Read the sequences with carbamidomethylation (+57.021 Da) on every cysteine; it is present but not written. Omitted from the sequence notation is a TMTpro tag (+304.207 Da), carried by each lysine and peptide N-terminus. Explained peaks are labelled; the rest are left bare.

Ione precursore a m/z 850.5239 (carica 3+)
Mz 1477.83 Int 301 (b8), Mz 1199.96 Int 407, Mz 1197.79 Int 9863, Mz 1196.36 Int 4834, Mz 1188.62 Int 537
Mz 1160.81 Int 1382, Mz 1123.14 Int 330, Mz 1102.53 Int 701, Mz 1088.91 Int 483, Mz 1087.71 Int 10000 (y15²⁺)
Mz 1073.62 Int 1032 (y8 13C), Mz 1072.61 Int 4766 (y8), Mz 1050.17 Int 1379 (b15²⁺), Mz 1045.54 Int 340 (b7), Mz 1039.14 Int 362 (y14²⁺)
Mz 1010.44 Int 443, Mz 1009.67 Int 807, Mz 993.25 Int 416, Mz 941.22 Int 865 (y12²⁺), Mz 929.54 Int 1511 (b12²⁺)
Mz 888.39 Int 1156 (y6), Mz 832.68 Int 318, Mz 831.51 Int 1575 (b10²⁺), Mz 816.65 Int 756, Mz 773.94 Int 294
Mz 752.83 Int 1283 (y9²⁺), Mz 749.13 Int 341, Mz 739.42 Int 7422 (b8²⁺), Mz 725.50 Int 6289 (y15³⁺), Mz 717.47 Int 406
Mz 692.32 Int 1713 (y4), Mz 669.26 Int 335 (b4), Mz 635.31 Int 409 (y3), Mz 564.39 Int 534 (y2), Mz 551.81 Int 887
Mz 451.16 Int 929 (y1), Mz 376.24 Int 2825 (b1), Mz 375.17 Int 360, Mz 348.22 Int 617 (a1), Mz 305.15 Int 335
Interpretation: APPVFTQKPSPVGALK 0.99
Modified residues: only the fixed ones
Cleavages seen: 10 of 15
Measured neutral mass: 2548.550 Da

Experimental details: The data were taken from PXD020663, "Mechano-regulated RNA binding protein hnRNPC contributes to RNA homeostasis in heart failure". The sample was taken from Homo sapiens. Proteolytic enzyme: trypsin. Fragmentation by CID; spectra measured on Orbitrap Fusion Lumos. Low-resolution MS/MS; allow 0.5 m/z on fragment masses.